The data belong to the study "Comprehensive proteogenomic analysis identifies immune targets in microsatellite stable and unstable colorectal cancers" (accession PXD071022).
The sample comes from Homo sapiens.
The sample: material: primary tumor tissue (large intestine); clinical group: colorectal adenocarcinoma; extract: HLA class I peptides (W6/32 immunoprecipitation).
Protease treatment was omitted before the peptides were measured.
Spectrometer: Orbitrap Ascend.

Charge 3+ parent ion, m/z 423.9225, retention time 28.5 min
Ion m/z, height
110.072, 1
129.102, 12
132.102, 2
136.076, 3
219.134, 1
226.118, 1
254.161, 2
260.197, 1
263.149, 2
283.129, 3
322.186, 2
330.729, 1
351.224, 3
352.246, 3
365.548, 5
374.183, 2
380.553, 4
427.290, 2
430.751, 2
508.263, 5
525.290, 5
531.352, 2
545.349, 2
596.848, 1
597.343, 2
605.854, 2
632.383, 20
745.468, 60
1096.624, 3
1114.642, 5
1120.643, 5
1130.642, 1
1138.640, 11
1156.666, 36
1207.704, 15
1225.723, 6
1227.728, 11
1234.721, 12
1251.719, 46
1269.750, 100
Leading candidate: RPRDTRRISL
Estimated probability: 0.99
Alternative assignments: n/a
Mods: none
Chemical formula: C52H96N22O15
Calculated monoisotopic mass: 1268.7426 Da
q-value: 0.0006
Taxon: Homo sapiens
Precursor neutral mass: 1268.746 Da
Peaks accounted for: 132.102 y1+, 219.134 y2+, 254.161 b2+, 263.149 b4++, 430.751 y7++, 508.263 b4-NH3+, 525.290 b4+, 745.468 y6+, 1096.624 y9-NH3+, 1120.643 b9-H2O+, 1269.750 p+